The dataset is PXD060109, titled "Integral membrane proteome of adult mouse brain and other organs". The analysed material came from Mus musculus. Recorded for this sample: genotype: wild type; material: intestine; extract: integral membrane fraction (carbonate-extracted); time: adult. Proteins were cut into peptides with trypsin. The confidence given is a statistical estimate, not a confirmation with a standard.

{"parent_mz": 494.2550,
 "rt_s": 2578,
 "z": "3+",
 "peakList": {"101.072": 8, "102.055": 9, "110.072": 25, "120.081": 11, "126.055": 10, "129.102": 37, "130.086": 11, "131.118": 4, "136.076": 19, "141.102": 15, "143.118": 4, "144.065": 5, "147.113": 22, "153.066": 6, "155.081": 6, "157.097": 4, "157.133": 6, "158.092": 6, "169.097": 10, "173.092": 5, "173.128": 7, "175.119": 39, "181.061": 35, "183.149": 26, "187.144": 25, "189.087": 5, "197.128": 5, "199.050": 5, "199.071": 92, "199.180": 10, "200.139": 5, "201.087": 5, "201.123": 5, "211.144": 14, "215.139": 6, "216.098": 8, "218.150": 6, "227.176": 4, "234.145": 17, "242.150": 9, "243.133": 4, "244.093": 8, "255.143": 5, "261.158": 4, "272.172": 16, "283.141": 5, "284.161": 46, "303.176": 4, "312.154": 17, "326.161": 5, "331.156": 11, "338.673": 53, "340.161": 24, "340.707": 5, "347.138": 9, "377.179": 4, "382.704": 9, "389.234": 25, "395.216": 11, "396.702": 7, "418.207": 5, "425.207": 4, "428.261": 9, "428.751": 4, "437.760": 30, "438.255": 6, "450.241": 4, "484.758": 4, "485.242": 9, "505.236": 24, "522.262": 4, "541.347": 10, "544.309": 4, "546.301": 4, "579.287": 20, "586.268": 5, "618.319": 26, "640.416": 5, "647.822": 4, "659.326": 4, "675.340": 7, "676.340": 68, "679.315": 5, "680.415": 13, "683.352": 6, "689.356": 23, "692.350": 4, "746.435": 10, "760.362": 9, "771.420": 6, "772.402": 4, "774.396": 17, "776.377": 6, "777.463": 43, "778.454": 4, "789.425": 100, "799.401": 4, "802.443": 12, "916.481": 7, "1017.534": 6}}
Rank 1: PASAHTNLAISQDR
Certainty: high, 99%
PTMs: none
Elemental formula: C61H101N21O22
Precursor error: +0.1 ppm
Share of listed intensity explained: 21%
Bonds covered: 10 of 13
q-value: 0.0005
Observed mass: 1479.743 Da
Termini: one end was not made by the enzyme
Residues whose order the peaks leave open: S3-H5, Q12-D13
Peak labels:
| m/z | ion |
|---|---|
| 101.07 | imm. Q |
| 110.07 | imm. H |
| 141.10 | a2 |
| 158.09 | y1-NH3 |
| 169.10 | b2 |
| 175.12 | y1 |
| 283.14 | b6++ |
| 331.16 | b7-H2O++ |
| 340.16 | b7++ |
| 396.70 | b8++ |
| 418.21 | y3 |
| 505.24 | y4 |
| 618.32 | y5 |
| 647.82 | y12-H2O++ |
| 679.32 | b7 |
| 683.35 | y13-H2O++ |
| 689.36 | y6 |
| 692.35 | y13++ |
| 774.40 | b8-H2O |
| 802.44 | y7 |
| 916.48 | y8 |
| 1017.53 | y9 |